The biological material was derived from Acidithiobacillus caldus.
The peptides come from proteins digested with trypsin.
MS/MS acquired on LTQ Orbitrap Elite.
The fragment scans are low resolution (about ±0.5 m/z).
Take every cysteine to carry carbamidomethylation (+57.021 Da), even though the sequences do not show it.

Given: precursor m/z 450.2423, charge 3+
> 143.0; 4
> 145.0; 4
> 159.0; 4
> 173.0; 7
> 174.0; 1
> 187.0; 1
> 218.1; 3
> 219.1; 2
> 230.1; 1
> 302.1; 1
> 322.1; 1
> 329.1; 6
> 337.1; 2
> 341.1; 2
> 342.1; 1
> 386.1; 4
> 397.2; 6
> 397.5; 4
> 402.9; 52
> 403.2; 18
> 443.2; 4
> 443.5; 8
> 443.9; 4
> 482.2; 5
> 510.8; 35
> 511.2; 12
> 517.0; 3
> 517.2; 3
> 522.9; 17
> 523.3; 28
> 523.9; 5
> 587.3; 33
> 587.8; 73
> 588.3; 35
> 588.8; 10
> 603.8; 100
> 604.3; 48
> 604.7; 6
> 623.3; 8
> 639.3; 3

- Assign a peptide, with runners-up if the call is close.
  AAWGAVNTFQKR
Posterior probability: 99%
Competing matches: none close

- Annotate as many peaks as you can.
  * 143.0 = b2+
* 159.0 = imm W
* 329.1 = b3+
* 402.9 = y10+++
* 482.2 = y8++
* 510.8 = y9++
* 587.8 = b11++
* 603.8 = y10++
* 639.3 = y11++

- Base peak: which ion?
  m/z 603.8: y10++, the last 10 residues (WGAVNTFQKR), charge 2+.

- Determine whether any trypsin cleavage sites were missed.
  It contains 1, located after K11.

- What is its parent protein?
  SoxAX cytochrome complex subunit A (BAE27_09495, A0A1E7YLZ3), residues 234 to 245 (shared; other genes: 1).

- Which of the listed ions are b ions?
  b2, b3 and b11.